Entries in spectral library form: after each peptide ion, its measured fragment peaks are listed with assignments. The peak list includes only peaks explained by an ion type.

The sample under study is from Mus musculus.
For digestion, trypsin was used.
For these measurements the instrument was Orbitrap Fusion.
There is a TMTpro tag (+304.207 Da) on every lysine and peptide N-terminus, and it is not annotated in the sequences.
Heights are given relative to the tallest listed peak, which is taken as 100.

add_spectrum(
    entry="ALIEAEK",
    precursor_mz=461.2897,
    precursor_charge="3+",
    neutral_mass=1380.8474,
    m_z=[173.092, 183.076, 201.087, 226.164, 281.680, 305.215, 348.257, 376.253, 451.321, 489.337, 562.352, 574.427, 580.364, 602.422, 651.400, 731.464],
    int=[13, 3, 5, 5, 7, 20, 9, 72, 46, 100, 7, 6, 18, 34, 7, 17],
    ion=["int. EA-CO", "int. EA-H2O", "int. EA", "y1++", "y2-H2O++", "intact tag", "a1", "b1", "y1", "b2", "y2-H2O", "a3", "y2", "b3", "y3", "b4"]
)
Confidence: 0.95

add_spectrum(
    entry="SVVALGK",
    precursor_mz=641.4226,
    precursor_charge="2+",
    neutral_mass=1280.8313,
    m_z=[305.216, 392.248, 451.322, 473.305, 491.316, 508.344, 562.391, 590.386, 621.427, 661.423, 692.465, 791.531],
    int=[30, 50, 25, 24, 50, 43, 30, 86, 44, 100, 53, 26],
    ion=["intact tag", "b1", "y1", "b2-H2O", "b2", "y2", "a3", "b3", "y3", "b4", "y4", "y5"]
)
Confidence: 0.99

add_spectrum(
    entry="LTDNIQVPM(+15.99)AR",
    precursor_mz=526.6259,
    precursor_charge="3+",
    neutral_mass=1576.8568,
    m_z=[175.120, 245.627, 305.215, 418.300, 426.247, 490.245, 501.338, 589.312, 634.375, 653.375, 717.371, 748.418],
    int=[9, 24, 23, 52, 100, 56, 12, 15, 62, 57, 18, 96],
    ion=["y1", "y4++", "intact tag", "b1", "y4-CH4SO", "y4", "b2-H2O", "y5", "b3", "y6-CH4SO", "y6", "b4"]
)
Confidence: 0.99

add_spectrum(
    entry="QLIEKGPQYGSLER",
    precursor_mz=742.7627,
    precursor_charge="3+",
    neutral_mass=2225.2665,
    m_z=[175.119, 305.215, 405.279, 433.275, 546.359, 561.302, 610.899, 724.365, 788.484, 949.477, 1006.497, 1567.848],
    int=[58, 40, 24, 100, 73, 28, 41, 30, 27, 22, 80, 35],
    ion=["y1", "intact tag", "a1", "b1", "b2", "y5", "b5++", "y6", "b4", "y8", "y9", "y11"]
)
Confidence: 0.99

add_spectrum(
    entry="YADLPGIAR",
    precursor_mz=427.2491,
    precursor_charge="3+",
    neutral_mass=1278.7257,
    m_z=[143.118, 155.082, 158.093, 171.113, 175.119, 229.130, 242.151, 246.157, 257.162, 268.166, 305.215, 339.204, 359.241, 399.236, 416.263, 440.285, 468.280, 496.289, 513.316, 539.317, 654.344],
    int=[10, 36, 12, 7, 43, 29, 8, 11, 22, 19, 14, 10, 8, 8, 92, 14, 57, 12, 100, 29, 88],
    ion=["int. GI-CO", "int. PG", "y1-NH3", "int. GI", "y1", "y2-NH3", "int. GIA", "y2", "y5++", "int. LPG", "intact tag", "int. PGIA", "y3", "y4-NH3", "y4", "a1", "b1", "y5-NH3", "y5", "b2", "b3"]
)
Confidence: 0.99